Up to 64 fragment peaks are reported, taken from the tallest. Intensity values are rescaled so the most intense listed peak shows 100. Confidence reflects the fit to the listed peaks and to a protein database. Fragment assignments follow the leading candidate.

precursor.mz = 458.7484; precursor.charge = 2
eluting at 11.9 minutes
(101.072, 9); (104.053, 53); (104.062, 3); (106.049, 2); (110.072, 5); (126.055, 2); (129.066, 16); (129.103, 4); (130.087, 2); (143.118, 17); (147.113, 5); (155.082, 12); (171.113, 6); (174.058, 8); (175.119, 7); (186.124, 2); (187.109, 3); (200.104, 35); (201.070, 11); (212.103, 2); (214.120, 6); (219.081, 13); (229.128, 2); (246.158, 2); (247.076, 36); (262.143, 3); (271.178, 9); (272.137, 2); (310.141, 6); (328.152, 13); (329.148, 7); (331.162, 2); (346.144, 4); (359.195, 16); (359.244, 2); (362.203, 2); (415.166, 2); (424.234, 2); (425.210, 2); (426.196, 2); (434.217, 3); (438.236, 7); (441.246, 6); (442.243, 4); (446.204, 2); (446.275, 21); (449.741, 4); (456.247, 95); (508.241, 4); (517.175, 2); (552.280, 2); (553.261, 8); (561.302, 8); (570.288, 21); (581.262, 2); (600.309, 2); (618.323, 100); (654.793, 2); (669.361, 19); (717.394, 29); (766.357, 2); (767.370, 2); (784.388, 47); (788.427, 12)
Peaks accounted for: 175.119 y1 +R; 246.158 y2 +A; 359.244 y3 +L; 446.275 y4 +S; 561.302 y5 +D; 618.323 y6 +G; 717.394 y7 +V; 359.195 y7²⁺; 788.427 y8 +A; 129.066 b2 +GA; 200.104 b3 +A; 229.128 y2-NH3; 600.309 y6-H2O; 101.072 a2; 449.741 precursor-H2O²⁺
Match: GAAVGDSLAR
Estimated probability: 0.99
Calculated monoisotopic mass: 915.4774 Da | Intensity explained: 36% | Cleavages seen: 8 of 9 | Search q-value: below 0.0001 | Source protein: Arginine--tRNA ligase (argS, Q72CN5) | Residues the ladder does not order: G1-A2
Probable co-eluting peptide: MDVNPPDK (2+, m/z 458.22): 147.113 y1; 247.076 b2; 262.143 y2; 346.144 b3; 456.247 y4; 570.288 y5; 669.361 y6; 784.388 y7

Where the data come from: The study covers Nitratidesulfovibrio vulgaris str. Hildenborough and Methanococcus maripaludis S2. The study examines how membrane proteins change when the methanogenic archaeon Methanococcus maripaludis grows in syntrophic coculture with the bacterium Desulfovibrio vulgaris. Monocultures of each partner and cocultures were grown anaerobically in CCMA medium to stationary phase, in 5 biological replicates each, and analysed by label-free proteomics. Sample details: material: whole cells; medium: CCMA medium, anaerobic, 37 °C; time: stationary phase. The protein sample was treated with trypsin for digestion. Fragment spectra were generated by HCD and measured on Orbitrap Exploris 480.